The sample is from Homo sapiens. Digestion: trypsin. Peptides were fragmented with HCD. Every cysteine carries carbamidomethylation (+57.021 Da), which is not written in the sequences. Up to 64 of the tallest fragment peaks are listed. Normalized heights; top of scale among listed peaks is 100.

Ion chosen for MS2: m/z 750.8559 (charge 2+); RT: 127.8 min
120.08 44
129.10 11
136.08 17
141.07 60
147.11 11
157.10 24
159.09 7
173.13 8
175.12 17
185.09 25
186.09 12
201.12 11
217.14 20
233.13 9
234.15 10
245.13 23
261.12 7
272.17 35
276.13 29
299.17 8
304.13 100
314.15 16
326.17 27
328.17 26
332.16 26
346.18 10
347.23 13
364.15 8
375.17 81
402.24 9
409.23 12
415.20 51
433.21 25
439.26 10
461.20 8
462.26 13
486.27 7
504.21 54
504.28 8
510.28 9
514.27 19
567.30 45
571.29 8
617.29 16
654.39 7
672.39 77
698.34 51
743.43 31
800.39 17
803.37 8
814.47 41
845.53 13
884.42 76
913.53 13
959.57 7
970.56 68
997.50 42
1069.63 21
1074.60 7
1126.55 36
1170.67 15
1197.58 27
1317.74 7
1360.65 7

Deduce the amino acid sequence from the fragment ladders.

For the precursor at m/z 750.8559 in charge state 2+, the neutral mass is 1499.697 Da.

Starting from water plus a proton (19.018), the y series reads from the C-terminus:
y1 175.12: +156.10 = R
y2 272.17: +97.05 = P
y3 409.23: +137.06 = H
y4 510.28: +101.05 = T
y5 567.30: +57.02 = G
y6 698.34: +131.04 = M
y7 884.42: +186.08 = W
y8 997.50: +113.08 = L/I
y9 1126.55: +129.05 = E
y10 1197.58: +71.03 = A
y11 1360.65: +163.07 = Y
Spacing between the final y ion and MH+: 140.05 = P with the terminal +43.01

The b ladder begins at 1.007 (a proton) and is read from the N-terminus:
b1 141.07: +140.06 = P with the terminal +43.01
b2 304.13: +163.06 = Y
b3 375.17: +71.04 = A
b4 504.21: +129.04 = E
b5 617.29: +113.08 = L/I
b6 803.37: +186.08 = W

The peptide matched here is [+43.0058]-PYAELWMGTHPR; its mass is calculated as 1499.698 Da. The masses do not tell L from I, so that choice is not read from the ladders.

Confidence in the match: 99%
Fragment annotation: immonium Y = 136.08, b1 = 141.07, immonium W = 159.09, y1 = 175.12, y2 = 272.17, a2 = 276.13, b2 = 304.13, YAE internal = 364.15, b3 = 375.17, y3 = 409.23, b4 = 504.21, y4 = 510.28, y5 = 567.30, b5 = 617.29, y6 = 698.34, b6 = 803.37, y7 = 884.42, y8 = 997.50, y9 = 1126.55, y10 = 1197.58, y11 = 1360.65
Likely also present: GQLQDNPAYLLLR/2 at m/z 750.91, with b2 = 186.09, b3 = 299.17, y7 = 845.53, y8 = 959.57, y9 = 1074.60